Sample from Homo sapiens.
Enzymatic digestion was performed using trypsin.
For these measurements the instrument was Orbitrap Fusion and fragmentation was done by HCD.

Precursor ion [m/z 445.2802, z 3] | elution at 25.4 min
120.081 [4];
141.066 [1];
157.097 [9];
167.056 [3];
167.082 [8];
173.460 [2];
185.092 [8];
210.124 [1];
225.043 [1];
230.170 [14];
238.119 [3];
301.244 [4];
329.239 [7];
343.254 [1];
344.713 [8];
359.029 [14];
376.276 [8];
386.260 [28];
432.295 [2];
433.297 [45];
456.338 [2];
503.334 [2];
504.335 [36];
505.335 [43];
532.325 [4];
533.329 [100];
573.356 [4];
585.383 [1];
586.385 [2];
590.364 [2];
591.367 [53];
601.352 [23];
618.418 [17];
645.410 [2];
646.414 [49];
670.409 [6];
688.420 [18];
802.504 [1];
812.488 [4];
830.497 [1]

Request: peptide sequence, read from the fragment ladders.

The uncharged mass of the precursor at m/z 445.2802 (3+) is 1332.819 Da.

y-ion series, C-terminus onward, starting at 19.018 (water plus a proton):
y1 376.276: +357.258 = K(+229.16)
y2 433.297: +57.021 = G
y3 504.335: +71.038 = A
y4 591.367: +87.032 = S
y5 688.420: +97.053 = P
Between the last y ion and the whole peptide (MH+): 645.41 = residues left unassigned

For the b series, read from the N-terminus and start from a proton (1.007):
b1 329.239: +328.232 = V with the terminal +229.16
b2 386.260: +57.021 = G
b3 533.329: +147.069 = F
b4 646.414: +113.085 = L/I
b6 830.497: +184.083 = a gap that fits P + S (order open)
From the end of the b ladder to the whole peptide (MH+, less water): 485.32 = a gap that fits K(+229.16) + Q (order open)

The spectrum is assigned to (tmt)-VGFLPSAGK(tmt), calculated mass 1332.817 Da. The masses do not tell L from I, so that choice is not read from the ladders.

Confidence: 99%
Assigned peaks:
376.276  y1+
433.297  y2+
504.335  y3+
591.367  y4+
688.420  y5+
344.713  y5++
329.239  b1+
386.260  b2+
533.329  b3+
646.414  b4+
830.497  b6+
573.356  y4-H2O+
670.409  y5-H2O+
812.488  b6-H2O+
301.244  a1+
505.335  a3+
618.418  a4+
802.504  a6+
157.097  internal PS-CO
167.082  internal PS-H2O
185.092  internal PS
120.081  F immonium
230.170  whole tag